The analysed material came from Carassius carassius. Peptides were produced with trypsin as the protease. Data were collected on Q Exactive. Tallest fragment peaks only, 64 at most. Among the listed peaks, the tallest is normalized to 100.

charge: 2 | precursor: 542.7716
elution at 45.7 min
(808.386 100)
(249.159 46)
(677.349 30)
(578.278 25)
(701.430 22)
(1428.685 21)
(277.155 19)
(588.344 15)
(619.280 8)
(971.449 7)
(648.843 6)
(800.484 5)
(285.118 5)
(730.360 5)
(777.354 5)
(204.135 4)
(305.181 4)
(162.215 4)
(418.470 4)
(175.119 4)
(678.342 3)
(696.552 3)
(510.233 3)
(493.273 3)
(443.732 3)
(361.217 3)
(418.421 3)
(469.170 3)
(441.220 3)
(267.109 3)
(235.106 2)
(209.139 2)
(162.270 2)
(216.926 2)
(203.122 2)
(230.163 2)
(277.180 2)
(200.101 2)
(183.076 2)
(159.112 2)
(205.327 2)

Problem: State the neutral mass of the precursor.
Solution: First m/z − 1.00728, then × 2: 1083.529 Da.

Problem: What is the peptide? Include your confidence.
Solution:
#1 LYMVSDATGK (prob. 0.99)

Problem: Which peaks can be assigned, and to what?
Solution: y2 204.135, y3 305.181, y6 578.278, y7 677.349, y8 808.386, y9 971.449, b2 277.155, a2 249.159